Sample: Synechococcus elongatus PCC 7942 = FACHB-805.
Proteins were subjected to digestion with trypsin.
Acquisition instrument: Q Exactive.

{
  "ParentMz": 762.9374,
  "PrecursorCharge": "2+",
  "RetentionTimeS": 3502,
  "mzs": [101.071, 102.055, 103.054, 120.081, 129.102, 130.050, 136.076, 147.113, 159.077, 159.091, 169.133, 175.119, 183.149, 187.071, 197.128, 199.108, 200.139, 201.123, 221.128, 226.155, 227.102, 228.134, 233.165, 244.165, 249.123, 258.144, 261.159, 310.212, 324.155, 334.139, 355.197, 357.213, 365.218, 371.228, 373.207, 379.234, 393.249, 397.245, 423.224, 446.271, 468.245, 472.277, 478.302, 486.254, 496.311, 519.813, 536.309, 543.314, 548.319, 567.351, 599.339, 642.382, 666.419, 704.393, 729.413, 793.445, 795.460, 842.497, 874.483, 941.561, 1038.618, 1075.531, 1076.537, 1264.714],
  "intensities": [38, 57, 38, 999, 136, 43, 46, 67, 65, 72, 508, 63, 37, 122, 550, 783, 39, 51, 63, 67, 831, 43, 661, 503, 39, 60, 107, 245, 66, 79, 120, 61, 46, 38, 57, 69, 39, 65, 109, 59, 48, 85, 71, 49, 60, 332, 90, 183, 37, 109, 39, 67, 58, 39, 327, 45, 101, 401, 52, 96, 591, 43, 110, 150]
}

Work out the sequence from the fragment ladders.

The precursor sits at m/z 762.9374 with charge 2+, so the neutral mass is 1523.860 Da.

y series, C-terminal residue first, counted from water plus a proton (19.018):
y1 147.113: +128.095 = K
y2 244.165: +97.052 = P
y3 373.207: +129.042 = E
y4 472.277: +99.070 = V
y5 543.314: +71.037 = A
y6 642.382: +99.068 = V
y7 729.413: +87.031 = S
y8 842.497: +113.084 = L/I
y9 941.561: +99.064 = V
y10 1038.618: +97.057 = P
y12 1264.714: +226.096 = possibly E + P (order not shown)
From the last y ion up to MH+: 260.15 = possibly F + L/I (order not shown)

So far the sequence reads [260.15 Da][226.096 Da]PVLSVAVEPK, with masses in place of the unread parts. Mass does not tell L from I, so L stands for either.

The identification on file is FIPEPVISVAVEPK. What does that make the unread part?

260.15 = FI (calculated 260.152)
226.096 = PE (calculated 226.095)
The whole peptide comes to 1523.860 Da, against 1523.860 measured.

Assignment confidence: 99%
Peaks accounted for: 147.113: y1, 244.165: y2, 373.207: y3, 472.277: y4, 543.314: y5, 642.382: y6, 729.413: y7, 842.497: y8, 941.561: y9, 1038.618: y10, 519.813: y10^2+, 1264.714: y12, 261.159: b2, 129.102: y1-18, 226.155: y2-18, 355.197: y3-18, 233.165: a2, 169.133: int. PV-28, 197.128: int. PV, 199.108: int. PE-28, 201.123: int. IS, 227.102: int. PE, 258.144: int. SVA, 310.212: int. PVI, 324.155: int. PEP, 357.213: int. SVAV, 371.228: int. ISVA, 397.245: int. PVIS, 423.224: int. PEPV, 496.311: int. PVISV, 536.309: int. PEPVI, 567.351: int. PVISVA, 102.055: E immonium, 120.081: F immonium